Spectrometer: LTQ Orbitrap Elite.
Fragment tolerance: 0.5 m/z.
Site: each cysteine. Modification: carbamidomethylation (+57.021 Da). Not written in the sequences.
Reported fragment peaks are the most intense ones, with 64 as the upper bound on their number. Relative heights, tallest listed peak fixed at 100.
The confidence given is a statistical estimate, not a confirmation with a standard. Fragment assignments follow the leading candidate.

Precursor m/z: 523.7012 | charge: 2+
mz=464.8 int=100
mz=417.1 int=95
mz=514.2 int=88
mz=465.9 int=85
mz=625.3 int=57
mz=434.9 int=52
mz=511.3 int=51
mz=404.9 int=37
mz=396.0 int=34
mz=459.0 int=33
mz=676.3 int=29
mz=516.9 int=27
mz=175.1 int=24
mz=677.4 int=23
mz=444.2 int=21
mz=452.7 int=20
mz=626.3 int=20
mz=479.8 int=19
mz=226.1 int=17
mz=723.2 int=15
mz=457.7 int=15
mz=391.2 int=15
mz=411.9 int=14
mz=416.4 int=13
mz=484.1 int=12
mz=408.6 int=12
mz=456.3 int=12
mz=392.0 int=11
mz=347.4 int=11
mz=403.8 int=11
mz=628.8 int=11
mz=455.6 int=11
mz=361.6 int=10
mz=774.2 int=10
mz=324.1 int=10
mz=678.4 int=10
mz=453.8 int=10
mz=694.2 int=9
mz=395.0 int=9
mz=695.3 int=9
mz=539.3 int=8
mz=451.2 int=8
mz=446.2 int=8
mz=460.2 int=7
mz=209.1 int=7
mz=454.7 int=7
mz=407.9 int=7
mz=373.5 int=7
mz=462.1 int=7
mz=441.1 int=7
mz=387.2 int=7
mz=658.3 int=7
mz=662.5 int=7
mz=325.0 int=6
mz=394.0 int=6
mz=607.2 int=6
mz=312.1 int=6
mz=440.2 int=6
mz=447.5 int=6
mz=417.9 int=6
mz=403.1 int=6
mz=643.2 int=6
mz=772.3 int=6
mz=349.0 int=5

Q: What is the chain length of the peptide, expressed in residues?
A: 7 residues long.

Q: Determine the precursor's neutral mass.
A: 1045.388 Da, which is the difference m/z − 1.00728 multiplied by 2.

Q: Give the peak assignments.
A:
175.1 → y1+ +R
312.1 → y2+ +H
459.0 → y3+ +F
723.2 → y5+ +PS(ph)
440.2 → y6++ +R
324.1 → b2+ +S(ph)R
625.3 → y5-H3PO4+
226.1 → b2-H3PO4+
403.1 → b3-H2O+
774.2 → b6-H3PO4+
514.2 → precursor-H2O++
460.2 → y3+ M+1

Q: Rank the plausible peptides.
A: S(ph)RPS(ph)FHR
Probability: 0.99
Close rivals: none found

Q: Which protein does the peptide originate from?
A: Apolipoprotein B receptor (Apobr, Q8VBT6), residues 859 to 865.

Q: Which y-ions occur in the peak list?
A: y1, y2, y3, y5 and y6.

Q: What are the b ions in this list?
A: b2.

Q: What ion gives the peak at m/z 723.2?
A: The ion y5+ accounts for m/z 723.2: the last 5 residues (PSFHR), charge 1+.